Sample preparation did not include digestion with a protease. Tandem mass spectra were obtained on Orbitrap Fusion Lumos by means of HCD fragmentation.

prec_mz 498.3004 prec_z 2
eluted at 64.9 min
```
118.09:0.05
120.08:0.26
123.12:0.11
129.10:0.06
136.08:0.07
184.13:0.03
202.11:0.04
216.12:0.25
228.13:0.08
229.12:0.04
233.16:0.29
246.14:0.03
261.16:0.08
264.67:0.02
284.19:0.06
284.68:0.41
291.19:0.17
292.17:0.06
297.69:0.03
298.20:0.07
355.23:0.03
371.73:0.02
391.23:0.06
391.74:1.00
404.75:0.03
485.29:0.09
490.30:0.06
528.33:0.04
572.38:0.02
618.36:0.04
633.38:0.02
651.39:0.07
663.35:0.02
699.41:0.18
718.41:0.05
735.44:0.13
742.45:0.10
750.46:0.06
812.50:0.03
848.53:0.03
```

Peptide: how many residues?
Residues: 8.

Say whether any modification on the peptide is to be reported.
No, nothing to report.

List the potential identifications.
FLYKVVQV
Estimated probability: 0.99

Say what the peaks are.
| m/z | ion |
|---|---|
| 118.09 | y1+ |
| 120.08 | imm(F) |
| 136.08 | imm(Y) |
| 228.13 | y2-H2O+ |
| 229.12 | y2-NH3+ |
| 233.16 | a2+ |
| 246.14 | y2+ |
| 261.16 | b2+ |
| 391.23 | int YKV |
| 490.30 | int YKVV |
| 572.38 | y5+ |
| 633.38 | b5-H2O+ |
| 651.39 | b5+ |
| 718.41 | y6-NH3+ |
| 735.44 | y6+ |
| 750.46 | b6+ |
| 848.53 | y7+ |

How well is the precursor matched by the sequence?
m/z calculated: 498.2999. Resulting error: +1.1 ppm.

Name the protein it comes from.
AP-1 complex subunit mu-1 (AP1M1, Q9BXS5), residues 83 to 90.

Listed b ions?
b2, b5 and b6.